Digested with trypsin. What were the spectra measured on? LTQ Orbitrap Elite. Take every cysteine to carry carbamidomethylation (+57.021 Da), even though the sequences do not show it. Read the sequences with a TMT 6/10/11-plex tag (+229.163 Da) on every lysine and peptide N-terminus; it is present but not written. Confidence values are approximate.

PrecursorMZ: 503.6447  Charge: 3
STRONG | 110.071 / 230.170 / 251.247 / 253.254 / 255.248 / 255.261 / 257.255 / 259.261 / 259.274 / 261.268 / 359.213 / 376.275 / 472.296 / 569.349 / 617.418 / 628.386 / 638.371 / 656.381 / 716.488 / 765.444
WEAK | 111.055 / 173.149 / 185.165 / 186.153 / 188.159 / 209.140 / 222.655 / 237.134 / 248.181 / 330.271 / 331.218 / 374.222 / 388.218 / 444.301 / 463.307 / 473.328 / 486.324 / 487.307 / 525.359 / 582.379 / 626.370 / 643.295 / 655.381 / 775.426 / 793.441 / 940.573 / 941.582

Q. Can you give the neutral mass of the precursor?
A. 1507.912 Da, which is the difference m/z − 1.00728 multiplied by 3.

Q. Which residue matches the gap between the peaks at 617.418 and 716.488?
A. A gap of 99.070 fits valine (V), residue mass 99.068.

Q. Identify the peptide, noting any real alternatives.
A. EIPSHVLQK
Assignment confidence: confident

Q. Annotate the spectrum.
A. y1 at 376.275, y3 at 617.418, y4 at 716.488, y6 at 940.573, b1 at 359.213, b2 at 472.296, b3 at 569.349, b4 at 656.381, b5 at 793.441, y2-18 at 486.324, y2-17 at 487.307, b4-18 at 638.371, b5-18 at 775.426, b5-18^2 at 388.218, a1 at 331.218, a2 at 444.301, a4 at 628.386, a5 at 765.444, int. HV-28 at 209.140, int. HV at 237.134, immonium H at 110.071, cleaved tag at 230.170

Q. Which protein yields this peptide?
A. Elongin-C (MGAL_10B049730, A0A8B6HJS6), residues 70 to 78.